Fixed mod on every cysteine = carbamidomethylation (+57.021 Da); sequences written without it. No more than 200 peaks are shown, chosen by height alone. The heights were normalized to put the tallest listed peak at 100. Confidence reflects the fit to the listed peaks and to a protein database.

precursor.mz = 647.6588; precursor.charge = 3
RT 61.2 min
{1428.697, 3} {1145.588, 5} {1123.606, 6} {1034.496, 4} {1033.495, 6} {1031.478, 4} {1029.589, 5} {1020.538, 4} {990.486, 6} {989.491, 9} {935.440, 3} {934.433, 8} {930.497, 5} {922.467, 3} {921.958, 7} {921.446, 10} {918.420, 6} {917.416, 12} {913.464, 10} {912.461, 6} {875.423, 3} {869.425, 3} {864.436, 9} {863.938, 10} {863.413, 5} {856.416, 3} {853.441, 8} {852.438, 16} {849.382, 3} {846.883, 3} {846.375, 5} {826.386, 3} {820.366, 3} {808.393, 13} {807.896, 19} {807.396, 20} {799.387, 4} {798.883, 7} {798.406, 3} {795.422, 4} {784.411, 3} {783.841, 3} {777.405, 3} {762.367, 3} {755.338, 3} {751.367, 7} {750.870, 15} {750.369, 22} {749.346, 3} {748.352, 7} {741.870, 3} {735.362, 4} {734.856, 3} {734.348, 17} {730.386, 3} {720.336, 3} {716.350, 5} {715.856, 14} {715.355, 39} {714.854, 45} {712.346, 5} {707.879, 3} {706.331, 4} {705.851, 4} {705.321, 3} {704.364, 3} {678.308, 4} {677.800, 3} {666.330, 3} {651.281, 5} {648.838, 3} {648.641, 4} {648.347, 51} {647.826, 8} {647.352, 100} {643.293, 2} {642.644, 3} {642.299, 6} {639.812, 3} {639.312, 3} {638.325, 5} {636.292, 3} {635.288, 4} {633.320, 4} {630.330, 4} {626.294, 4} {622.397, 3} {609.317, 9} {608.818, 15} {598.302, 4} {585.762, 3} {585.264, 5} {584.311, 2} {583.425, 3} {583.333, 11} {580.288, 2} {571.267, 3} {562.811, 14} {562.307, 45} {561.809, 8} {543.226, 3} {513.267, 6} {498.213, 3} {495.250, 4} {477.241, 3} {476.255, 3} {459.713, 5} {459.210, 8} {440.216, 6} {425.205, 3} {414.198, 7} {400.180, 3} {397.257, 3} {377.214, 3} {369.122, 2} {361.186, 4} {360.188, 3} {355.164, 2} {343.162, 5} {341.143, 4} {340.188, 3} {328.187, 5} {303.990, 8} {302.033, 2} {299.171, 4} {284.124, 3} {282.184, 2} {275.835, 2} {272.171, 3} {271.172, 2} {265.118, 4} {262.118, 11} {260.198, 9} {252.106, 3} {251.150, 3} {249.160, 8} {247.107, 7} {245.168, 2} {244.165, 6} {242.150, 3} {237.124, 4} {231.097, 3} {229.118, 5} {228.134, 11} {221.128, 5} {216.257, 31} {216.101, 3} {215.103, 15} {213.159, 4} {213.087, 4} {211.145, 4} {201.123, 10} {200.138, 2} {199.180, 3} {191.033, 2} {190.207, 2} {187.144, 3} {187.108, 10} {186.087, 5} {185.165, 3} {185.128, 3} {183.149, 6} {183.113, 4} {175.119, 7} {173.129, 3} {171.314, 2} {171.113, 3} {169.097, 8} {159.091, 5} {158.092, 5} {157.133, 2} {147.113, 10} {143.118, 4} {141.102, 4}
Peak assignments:
mz,ion
147.113,y1+ +K
260.198,y2+ +L
397.257,y3+ +H
583.333,y4+ +W
795.422,y6+ +PD
852.438,y7+ +G
989.491,y8+ +H
495.250,y8++
1145.588,y10+ +GV
608.818,y11++ +A
666.330,y12++ +D
1428.697,y13+ +P
714.854,y13++
750.369,y14++ +A
807.396,y15++ +N
863.938,y16++ +I
921.446,y17++ +D
215.103,b2+ +VD
328.187,b3+ +I
513.267,b5+ +NA
777.405,y6-H2O+
705.851,y13-H2O++
706.331,y13-NH3++
741.870,y14-NH3++
798.883,y15-NH3++
912.461,y17-H2O++
425.205,b4-NH3+
187.108,a2+
228.134,internal-AGV
284.124,internal-APD
299.171,internal-INA
343.162,internal-DIN
355.164,internal-APDA
414.198,internal-DINA
440.216,internal-PDAGV
159.091,immonium W
609.317,y11++ iso1
715.355,y13++ iso1
715.856,y13++ iso2
750.870,y14++ iso1
751.367,y14++ iso2
799.387,y15-NH3++ iso1
807.896,y15++ iso1
808.393,y15++ iso2
853.441,y7+ iso1
864.436,y16++ iso1
990.486,y8+ iso1
Rank 1: VDINAPDAGVHGPDWHLK - very strong, 99%
Modifications: none
Molecular formula: C87H129N25O26
Precursor mass error: +0.3 ppm
Bonds covered: 15 of 17
Protein match: AHNAK nucleoprotein (AHNAK, A0A3Q1NE82)
Residues: 1750-1767
Organism: Bos taurus
Observed mass: 1939.955 Da
Order taken from the database: G9-V10, P13-D14

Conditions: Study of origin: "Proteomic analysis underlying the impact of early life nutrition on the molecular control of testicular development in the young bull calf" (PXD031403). Source species: Bos taurus. Digest: trypsin. Tandem mass spectra were obtained on Q Exactive by means of HCD fragmentation.